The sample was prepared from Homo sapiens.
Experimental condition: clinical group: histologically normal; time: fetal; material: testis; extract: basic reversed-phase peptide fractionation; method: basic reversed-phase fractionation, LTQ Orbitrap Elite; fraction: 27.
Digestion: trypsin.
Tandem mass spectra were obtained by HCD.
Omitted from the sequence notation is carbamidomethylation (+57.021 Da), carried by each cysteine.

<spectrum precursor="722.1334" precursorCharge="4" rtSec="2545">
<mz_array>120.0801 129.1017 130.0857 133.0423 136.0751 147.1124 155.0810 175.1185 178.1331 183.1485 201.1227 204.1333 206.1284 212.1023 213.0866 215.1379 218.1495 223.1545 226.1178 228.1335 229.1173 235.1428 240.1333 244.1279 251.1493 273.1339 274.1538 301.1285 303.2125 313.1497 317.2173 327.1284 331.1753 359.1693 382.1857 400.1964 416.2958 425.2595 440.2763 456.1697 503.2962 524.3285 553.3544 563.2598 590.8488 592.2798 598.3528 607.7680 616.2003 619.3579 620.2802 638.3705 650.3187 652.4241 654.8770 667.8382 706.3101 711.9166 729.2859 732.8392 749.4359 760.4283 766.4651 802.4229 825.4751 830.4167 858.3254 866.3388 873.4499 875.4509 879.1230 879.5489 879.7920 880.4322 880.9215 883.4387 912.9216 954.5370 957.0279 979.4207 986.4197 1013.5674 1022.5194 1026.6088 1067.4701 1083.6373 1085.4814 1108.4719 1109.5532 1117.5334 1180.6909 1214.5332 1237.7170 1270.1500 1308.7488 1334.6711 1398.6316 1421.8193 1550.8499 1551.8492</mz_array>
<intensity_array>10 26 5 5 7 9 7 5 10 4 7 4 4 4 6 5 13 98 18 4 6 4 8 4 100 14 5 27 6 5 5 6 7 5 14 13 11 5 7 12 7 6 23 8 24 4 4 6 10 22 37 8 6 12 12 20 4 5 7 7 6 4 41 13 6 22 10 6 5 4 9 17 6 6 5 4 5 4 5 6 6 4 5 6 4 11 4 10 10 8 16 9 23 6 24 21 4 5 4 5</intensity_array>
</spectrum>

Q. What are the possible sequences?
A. HLPDNECIEKVEIAGPGFINVHLRK (confidence 99%)

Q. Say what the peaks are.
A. 120.0801: immonium F | 129.1017: y1-H2O | 130.0857: y1-NH3 | 133.0423: immonium C(cam) | 147.1124: y1 | 155.0810: int GP | 201.1227: int VE-CO | 212.1023: int GPG | 213.0866: int PD | 223.1545: a2 | 226.1178: int AGP | 228.1335: int IN | 229.1173: int VE | 251.1493: b2 | 303.2125: y2 | 327.1284: int PDN | 359.1693: int GPGF | 416.2958: y3 | 440.2763: y7^2 | 456.1697: int PDNE | 553.3544: y4 | 590.8488: y10^2 | 616.2003: int PDNEC | 619.3579: y11^2 | 652.4241: y5 | 654.8770: y12^2 | 706.3101: b6 | 729.2859: int PDNECI | 732.8392: b12^2 | 749.4359: y6-NH3 | 766.4651: y6 | 825.4751: y15^2 | 866.3388: b7 | 879.1230: y23^3 | 879.5489: y7 | 979.4207: b8 | 1026.6088: y8 | 1083.6373: y9 | 1108.4719: b9 | 1180.6909: y10 | 1237.7170: y11 | 1308.7488: y12 | 1421.8193: y13